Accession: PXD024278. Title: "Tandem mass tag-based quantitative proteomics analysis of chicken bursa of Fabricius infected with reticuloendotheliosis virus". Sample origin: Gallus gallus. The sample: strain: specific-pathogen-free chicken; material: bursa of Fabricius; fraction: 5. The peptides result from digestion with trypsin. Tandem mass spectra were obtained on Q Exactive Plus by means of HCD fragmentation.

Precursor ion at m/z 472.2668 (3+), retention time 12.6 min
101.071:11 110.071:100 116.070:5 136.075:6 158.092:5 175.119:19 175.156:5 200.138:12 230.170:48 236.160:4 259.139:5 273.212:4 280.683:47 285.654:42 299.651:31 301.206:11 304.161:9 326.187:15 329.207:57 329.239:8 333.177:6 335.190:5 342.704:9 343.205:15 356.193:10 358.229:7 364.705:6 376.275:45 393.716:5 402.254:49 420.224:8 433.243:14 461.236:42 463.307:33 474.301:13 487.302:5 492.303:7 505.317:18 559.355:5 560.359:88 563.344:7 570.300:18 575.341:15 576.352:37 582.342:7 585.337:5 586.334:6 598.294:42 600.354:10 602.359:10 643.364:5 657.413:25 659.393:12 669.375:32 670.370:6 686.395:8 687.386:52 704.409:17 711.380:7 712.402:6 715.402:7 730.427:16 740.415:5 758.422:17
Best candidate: (+229.16)-CQHLQAEK(+229.16) (near certain, 99%)
Modified residues: a TMT 6/10/11-plex tag on the N-terminus and a TMT 6/10/11-plex tag on K8 | Formula: C55[13C]8H105N15[15N]2O17S | Theoretical neutral mass: 1413.7804 Da | Mass error: -1.3 ppm | Protein's organism: Gallus gallus | Precursor neutral mass: 1413.779 Da
Labelled peaks: 110.071 -> immonium H | 687.386 -> y4-NH3 | 230.170 -> intact tag | 376.275 -> y1 | 598.294 -> b3 | 461.236 -> b2 | 576.352 -> y3 | 299.651 -> b3^2 | 570.300 -> a3 | 505.317 -> y2 | 704.409 -> y4 | 433.243 -> a2 | 101.071 -> immonium Q | 356.193 -> b4^2 | 420.224 -> b5^2 | 686.395 -> y4-H2O | 711.380 -> b4 | 333.177 -> b1 | 487.302 -> y2-H2O